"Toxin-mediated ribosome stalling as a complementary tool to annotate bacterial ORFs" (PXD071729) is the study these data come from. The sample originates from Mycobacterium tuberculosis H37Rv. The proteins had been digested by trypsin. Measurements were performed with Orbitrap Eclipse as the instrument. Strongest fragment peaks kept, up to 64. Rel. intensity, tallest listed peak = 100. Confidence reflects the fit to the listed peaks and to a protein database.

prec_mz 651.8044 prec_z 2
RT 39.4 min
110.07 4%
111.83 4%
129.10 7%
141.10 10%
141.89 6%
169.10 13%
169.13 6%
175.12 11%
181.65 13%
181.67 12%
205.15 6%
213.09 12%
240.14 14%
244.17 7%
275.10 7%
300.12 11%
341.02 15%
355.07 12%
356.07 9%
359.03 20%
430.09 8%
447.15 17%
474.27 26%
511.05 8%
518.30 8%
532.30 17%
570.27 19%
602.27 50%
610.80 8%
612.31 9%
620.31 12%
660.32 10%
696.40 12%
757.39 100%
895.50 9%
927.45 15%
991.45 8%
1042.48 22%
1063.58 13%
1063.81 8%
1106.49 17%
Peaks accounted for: y1 +R at 175.12; y4 +AVE at 474.27; y6 +AD at 660.32; y7 +P at 757.39; y9 +SM[+15.9949] at 991.45; y10 +D at 1106.49; y11++ +P at 602.27; y9-CH4SO at 927.45; y10-CH4SO at 1042.48; y11-CH4SO++ at 570.27; a2 at 169.13; int PDS at 300.12; int PDSM[+15.9949] at 447.15
Candidate: VPDSM[+15.9949]PADAVER (confidence 0.99)
Modifications: oxidation on M5; Formula: C53H87N15O21S; Monoisotopic mass: 1301.5922 Da; Error: +1.6 ppm; Bonds covered: 7 of 11; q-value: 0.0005; Taxon: Mycobacterium tuberculosis; Order taken from the database: S4-M5, A7-D8, A9-E11